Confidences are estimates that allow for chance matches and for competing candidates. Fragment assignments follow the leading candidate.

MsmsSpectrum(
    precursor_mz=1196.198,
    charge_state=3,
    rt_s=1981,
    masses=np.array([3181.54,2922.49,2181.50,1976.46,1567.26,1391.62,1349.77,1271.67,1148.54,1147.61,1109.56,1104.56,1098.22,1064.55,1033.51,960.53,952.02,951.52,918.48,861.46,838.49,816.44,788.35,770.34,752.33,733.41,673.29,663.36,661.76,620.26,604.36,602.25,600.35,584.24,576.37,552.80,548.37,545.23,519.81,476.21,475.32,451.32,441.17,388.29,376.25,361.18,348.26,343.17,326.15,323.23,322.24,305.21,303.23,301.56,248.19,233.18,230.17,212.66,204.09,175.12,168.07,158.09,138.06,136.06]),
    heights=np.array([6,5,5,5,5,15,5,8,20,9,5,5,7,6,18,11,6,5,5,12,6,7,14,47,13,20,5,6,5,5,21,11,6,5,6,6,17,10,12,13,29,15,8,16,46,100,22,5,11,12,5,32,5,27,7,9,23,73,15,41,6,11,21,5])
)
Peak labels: none
Top hit: not identified
Observed mass: 3585.572 Da

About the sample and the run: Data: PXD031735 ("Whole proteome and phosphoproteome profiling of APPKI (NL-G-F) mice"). Taxonomy: Mus musculus. Brain proteome and phosphoproteome of APP knock-in (NL-G-F) mice were profiled with TMT labelling and compared with wild type controls to understand molecular changes in amyloid pathology. Sample details: material: brain. The proteins had been digested by trypsin. Instrument: Q Exactive HF; fragmentation: HCD.